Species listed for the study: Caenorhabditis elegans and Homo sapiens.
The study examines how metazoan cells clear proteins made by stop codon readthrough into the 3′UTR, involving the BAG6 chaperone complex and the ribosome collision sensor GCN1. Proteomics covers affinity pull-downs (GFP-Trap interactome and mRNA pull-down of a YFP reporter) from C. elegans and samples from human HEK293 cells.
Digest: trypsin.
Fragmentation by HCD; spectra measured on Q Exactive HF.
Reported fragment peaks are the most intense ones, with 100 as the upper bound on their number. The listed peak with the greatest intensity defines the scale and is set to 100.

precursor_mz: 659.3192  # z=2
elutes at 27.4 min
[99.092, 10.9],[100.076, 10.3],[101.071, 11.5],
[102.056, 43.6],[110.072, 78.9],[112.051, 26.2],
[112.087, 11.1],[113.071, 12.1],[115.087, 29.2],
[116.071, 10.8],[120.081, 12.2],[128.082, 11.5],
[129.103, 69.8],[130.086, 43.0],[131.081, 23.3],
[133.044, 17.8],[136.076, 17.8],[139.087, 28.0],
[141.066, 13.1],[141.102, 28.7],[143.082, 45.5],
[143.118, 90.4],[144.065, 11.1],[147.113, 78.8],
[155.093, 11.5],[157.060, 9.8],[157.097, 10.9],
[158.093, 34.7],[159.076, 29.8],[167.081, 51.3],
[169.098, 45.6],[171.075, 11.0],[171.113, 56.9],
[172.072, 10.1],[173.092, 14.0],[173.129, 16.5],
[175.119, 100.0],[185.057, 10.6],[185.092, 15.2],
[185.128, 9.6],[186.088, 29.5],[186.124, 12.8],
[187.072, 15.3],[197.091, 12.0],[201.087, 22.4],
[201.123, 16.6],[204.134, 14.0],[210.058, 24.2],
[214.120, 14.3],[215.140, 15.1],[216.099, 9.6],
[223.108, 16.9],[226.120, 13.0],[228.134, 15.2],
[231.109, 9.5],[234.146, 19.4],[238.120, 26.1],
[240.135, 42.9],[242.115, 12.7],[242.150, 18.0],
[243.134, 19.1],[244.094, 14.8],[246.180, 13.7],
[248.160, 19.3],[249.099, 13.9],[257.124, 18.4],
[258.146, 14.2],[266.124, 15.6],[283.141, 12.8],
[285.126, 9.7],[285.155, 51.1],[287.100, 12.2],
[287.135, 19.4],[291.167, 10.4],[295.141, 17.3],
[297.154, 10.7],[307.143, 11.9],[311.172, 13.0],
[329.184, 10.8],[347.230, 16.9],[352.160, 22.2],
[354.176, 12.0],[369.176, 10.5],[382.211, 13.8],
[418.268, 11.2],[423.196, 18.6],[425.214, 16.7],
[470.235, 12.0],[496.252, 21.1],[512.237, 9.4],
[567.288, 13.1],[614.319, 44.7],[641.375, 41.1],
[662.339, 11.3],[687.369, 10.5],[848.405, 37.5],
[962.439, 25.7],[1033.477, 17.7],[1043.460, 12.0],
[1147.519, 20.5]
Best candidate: AVNANGEDEATVK
Probability correct: 0.99
Elemental formula: C53H88N16O23
Cleavages seen: 9 of 12
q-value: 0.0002
Precursor neutral mass: 1316.624 Da
Order not fixed by the main ion series: A1-V2, G6-E7, D8-E9
Peaks accounted for: 143.118 a2; 147.113 y1; 129.103 y1-H2O; 171.113 b2; 285.155 b3; 102.056 Imm-E; 130.086 y1-NH3; 848.405 y8; 962.439 y9; 1147.519 y11; 1033.477 y10; 347.230 y3; 246.180 y2; 470.235 b5; 662.339 y6; 418.268 y4